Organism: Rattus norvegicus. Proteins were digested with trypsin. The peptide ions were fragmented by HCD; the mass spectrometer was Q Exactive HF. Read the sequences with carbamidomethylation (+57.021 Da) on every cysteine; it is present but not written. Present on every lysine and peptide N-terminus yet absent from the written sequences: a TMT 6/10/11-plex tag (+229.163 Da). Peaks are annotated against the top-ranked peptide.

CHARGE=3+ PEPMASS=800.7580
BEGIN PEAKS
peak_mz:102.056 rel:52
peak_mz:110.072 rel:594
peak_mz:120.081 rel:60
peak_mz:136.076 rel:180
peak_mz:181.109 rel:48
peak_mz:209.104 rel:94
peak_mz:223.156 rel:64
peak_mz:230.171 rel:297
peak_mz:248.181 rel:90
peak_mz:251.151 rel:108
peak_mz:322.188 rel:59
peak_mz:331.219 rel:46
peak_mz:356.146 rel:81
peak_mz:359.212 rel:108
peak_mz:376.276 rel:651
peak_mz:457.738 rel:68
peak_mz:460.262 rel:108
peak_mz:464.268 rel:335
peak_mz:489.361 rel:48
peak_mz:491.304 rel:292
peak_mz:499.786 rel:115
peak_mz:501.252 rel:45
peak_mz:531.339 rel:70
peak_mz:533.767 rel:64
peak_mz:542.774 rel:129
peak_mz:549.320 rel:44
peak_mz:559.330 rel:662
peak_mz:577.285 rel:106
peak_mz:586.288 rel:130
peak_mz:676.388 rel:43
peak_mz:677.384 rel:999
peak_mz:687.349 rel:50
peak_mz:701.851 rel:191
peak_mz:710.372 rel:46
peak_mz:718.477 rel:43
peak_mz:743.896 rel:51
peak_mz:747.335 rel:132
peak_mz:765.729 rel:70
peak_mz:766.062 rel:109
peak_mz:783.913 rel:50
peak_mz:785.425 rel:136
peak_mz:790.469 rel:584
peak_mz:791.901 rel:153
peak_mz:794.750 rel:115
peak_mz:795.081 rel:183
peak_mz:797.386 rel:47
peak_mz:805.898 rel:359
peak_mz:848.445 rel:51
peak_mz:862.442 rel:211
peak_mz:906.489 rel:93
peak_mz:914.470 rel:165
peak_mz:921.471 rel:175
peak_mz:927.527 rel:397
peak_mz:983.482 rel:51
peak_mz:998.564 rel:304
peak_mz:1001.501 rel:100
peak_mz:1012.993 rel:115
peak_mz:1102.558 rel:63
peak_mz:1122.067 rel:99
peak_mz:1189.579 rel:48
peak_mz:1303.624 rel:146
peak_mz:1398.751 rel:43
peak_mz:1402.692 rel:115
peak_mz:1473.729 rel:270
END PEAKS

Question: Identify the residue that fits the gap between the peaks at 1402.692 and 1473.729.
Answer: Measured gap 71.037 versus residue mass 71.037: a match to alanine (A).

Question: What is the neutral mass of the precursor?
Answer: Neutral mass: 2399.252 Da; formula: (m/z − 1.00728) × 3.

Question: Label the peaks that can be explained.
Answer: 376.276 is y1 +K | 491.304 is y2 +D | 677.384 is y3 +W | 790.469 is y4 +L | 927.527 is y5 +H | 464.268 is y5++ | 998.564 is y6 +A | 499.786 is y6++ | 549.320 is y7++ +V | 743.896 is y11++ | 921.471 is y14++ +PEE | 359.212 is b1 +E | 460.262 is b2 +T | 559.330 is b3 +V | 785.425 is b5 +PE | 914.470 is b6 +E | 1001.501 is b7 +S | 1102.558 is b8 +T | 1189.579 is b9 +S | 1303.624 is b10 +N | 1402.692 is b11 +V | 1473.729 is b12 +A | 805.898 is b13++ +H | 862.442 is b14++ +L | 1012.993 is b16++ +WD | 983.482 is b7-H2O | 797.386 is b13-NH3++ | 331.219 is a1 | 531.339 is a3 | 794.750 is parent-H2O+++ | 795.081 is parent-NH3+++ | 181.109 is internal-AH-CO | 209.104 is internal-AH | 223.156 is internal-HL-CO | 251.151 is internal-HL | 322.188 is internal-AHL | 356.146 is internal-PEE | 102.056 is Imm-E | 110.072 is Imm-H | 230.171 is whole tag

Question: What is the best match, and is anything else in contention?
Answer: ETVPEESTSNVAHLWDK
Certainty: 0.99

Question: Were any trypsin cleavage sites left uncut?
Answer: Zero missed sites.

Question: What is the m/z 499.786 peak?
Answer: That's y6++ at m/z 499.786, in other words the last 6 residues (AHLWDK), charge 2+.